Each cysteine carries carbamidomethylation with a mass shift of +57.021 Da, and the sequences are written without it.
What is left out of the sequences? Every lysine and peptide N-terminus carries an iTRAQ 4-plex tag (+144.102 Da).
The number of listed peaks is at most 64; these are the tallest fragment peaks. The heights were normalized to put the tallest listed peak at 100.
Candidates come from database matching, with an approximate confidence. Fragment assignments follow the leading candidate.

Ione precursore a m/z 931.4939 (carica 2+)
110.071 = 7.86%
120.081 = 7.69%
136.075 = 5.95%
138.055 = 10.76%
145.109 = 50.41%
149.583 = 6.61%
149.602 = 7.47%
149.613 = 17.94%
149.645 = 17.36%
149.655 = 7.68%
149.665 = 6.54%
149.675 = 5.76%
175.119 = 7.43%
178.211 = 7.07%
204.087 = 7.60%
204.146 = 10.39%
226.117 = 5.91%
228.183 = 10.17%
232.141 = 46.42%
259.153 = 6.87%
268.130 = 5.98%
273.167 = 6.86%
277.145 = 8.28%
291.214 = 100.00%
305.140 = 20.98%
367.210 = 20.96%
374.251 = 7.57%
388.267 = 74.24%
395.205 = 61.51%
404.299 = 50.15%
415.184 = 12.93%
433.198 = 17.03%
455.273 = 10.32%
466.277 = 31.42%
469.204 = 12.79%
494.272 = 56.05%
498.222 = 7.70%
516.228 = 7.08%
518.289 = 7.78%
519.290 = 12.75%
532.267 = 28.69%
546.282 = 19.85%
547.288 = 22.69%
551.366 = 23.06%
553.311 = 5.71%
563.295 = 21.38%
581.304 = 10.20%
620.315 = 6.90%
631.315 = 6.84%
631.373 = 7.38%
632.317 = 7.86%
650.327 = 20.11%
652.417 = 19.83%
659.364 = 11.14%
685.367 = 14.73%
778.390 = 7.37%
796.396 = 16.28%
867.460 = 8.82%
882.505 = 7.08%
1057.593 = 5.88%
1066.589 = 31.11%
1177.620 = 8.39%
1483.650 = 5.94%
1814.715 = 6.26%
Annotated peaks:
y1 +K 291.214
y2 +L 404.299
y3 +F 551.366
y4 +T 652.417
y6 +TE 882.505
y8 +PS 1066.589
b1 +S 232.141
b2 +Y 395.205
b3 +V 494.272
b4 +S 581.304
b6 +SQ 796.396
y9-NH3 1177.620
b4-H2O 563.295
b5-H2O 650.327
b6-H2O 778.390
a1 204.146
a2 367.210
a3 466.277
a4 553.311
internal-QP 226.117
internal-PSTE 415.184
internal-PSTET 516.228
immonium F 120.081
immonium Y 136.075
intact tag 145.109
Putative peptide: SYVSSQPSTETFLK (almost certain)
PTMs: only the fixed ones; Calculated monoisotopic mass: 1860.9713 Da; Mass error: +1.1 ppm; Share of listed intensity explained: 57%; Bonds covered: 10 of 13; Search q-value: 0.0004; Protein's organism: Mus musculus; Neutral mass: 1860.973 Da; Order taken from the database: S5-Q6, P7-S8, T9-E10

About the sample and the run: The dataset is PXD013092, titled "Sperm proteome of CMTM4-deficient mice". Organism of origin: Mus musculus. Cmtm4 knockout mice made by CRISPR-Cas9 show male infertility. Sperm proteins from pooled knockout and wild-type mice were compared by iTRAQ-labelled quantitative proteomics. Experimental condition: material: sperm; itraq mix: Cmtm4 knockout and wild type. Digestion: trypsin. Data acquired on Q Exactive.